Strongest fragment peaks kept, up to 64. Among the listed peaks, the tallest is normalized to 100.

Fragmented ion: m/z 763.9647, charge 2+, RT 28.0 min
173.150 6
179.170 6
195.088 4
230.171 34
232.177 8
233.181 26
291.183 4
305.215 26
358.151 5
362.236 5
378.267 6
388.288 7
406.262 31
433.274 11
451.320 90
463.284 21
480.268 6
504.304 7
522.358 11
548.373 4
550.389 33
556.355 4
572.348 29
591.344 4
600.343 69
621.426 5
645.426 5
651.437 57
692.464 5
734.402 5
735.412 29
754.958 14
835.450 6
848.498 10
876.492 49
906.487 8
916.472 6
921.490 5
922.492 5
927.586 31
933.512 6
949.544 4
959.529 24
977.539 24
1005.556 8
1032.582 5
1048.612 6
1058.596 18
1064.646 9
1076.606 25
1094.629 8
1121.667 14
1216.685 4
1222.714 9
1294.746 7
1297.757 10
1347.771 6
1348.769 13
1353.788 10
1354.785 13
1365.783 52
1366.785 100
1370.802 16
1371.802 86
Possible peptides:
1) (tmtpro)-TGHYLTVK(tmtpro): 98%
Modified residues: a TMTpro tag on the N-terminus and a TMTpro tag on K8
Monoisotopic mass: 1525.9114 Da
Explained intensity: 52%
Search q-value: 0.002
Protein match: ATP-dependent RNA helicase DHX15 (DHX15, O43143)
Location: 707-714
Organism: Homo sapiens
Precursor neutral mass: 1525.915 Da
Assignments: y1 451.320, b3 600.343, y3 651.437, b5 876.492, y2 550.389, b1 406.262, y5 927.586, a3 572.348, tag ion 305.215, b7 1076.606, b6 977.539, b6-H2O 959.529, b2 463.284, b7-H2O 1058.596, y7 1121.667, precursor-H2O++ 754.958, a5 848.498, y6 1064.646, a7 1048.612, b6-H2O++ 480.268, a1 378.267, internal-GHY 358.151, internal-GH 195.088, a6 949.544

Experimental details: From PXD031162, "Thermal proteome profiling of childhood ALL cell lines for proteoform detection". Organism: Homo sapiens. Conditions of this sample: material: cells; health: childhood B cell precursor acute lymphoblastic leukemia; extract: soluble protein after heat treatment; fraction: 57. The sample was digested using trypsin. Spectra from Q Exactive HF, fragmentation method HCD.